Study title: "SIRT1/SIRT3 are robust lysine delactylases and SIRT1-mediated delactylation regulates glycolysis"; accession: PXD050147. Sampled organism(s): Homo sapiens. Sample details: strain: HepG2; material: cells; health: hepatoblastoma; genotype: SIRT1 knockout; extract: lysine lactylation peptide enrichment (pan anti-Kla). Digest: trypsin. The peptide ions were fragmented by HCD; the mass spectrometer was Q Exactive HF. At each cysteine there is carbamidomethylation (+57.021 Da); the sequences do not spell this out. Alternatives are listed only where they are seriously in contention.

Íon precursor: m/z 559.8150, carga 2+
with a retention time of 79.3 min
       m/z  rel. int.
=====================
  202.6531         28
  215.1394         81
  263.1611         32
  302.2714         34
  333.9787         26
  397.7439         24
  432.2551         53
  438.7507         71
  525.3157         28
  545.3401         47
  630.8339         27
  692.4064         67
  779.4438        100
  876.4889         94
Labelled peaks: y3 +GK[Lactyl]R (432.26), y4 +L (545.34), y5 +F (692.41), y6 +S (779.44), y7 +P (876.49), y7^2 (438.75), a2 (215.14)
Leading candidate: ELPSFLGK[Lactyl]R
Posterior probability: 75%
Close rivals: none of these, 25%
Precursor neutral mass: 1117.615 Da